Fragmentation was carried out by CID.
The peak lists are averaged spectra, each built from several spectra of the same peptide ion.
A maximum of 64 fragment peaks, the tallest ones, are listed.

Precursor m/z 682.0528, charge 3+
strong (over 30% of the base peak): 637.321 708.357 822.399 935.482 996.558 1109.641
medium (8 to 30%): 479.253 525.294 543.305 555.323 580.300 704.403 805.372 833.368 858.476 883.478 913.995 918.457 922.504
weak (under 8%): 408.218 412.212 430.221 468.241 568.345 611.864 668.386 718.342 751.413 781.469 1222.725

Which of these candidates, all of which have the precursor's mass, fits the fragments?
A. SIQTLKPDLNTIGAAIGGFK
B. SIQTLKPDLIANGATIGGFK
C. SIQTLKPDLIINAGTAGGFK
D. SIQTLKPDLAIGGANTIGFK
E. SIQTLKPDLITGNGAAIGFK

It's C: SIQTLKPDLIINAGTAGGFK. b and y ions matched in the spectrum: 8 for A, 12 for B, 20 for C, 7 for D and 11 for E.

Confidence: almost certain
Fragment assignments: 408.22 y4+, 412.21 b4-H2O+, 430.22 b4+, 468.24 y10++, 479.25 y5+, 525.29 b5-H2O+, 543.31 b5+, 555.32 b10++, 580.30 y6+, 611.86 b11++, 637.32 y7+, 704.40 b13++, 708.36 y8+, 751.41 y15++, 805.37 y9-NH3+, 822.40 y9+, 858.48 y17++, 883.48 b8+, 914.00 y18-NH3++, 918.46 y10-NH3+, 922.50 y18++, 935.48 y10+, 996.56 b9+, 1109.64 b10+, 1222.73 b11+